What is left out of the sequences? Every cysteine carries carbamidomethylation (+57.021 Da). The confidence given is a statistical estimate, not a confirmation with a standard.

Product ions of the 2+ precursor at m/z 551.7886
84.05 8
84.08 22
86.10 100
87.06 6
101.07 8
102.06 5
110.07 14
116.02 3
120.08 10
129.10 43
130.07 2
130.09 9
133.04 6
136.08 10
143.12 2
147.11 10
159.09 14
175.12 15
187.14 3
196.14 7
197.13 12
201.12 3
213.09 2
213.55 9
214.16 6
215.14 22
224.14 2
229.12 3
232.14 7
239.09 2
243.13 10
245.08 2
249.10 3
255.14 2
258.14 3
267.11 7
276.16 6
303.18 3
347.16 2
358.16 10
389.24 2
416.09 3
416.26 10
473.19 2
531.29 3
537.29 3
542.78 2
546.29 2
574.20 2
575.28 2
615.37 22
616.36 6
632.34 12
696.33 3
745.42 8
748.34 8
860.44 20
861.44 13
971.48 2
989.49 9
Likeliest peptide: IEDLTDIQR
How sure: 0.99
PTMs: none
Chemical formula: C46H79N13O18
Monoisotopic mass: 1101.5666 Da
Intensity explained: 44%
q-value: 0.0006
Protein: Galactose-1-phosphate uridylyltransferase (DPMN_111030, A0A9D4QNF8)
Observed mass: 1101.563 Da
Order taken from the database: L4-T5
Labelled peaks: 175.12 [y1]; 303.18 [y2]; 416.26 [y3]; 531.29 [y4]; 745.42 [y6]; 860.44 [y7]; 989.49 [y8]; 243.13 [b2]; 358.16 [b3]; 971.48 [y8-H2O]; 215.14 [a2]; 201.12 [int DL-CO]; 229.12 [int DL]; 245.08 [int ED]; 84.05 [E-H2O immonium]; 86.10 [L/I immonium]; 101.07 [Q immonium]; 102.06 [E immonium]

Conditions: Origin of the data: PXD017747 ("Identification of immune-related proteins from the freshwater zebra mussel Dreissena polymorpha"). This sample is of Dreissena polymorpha origin. Proteins were digested with trypsin. Measurements were performed with Q Exactive HF as the instrument.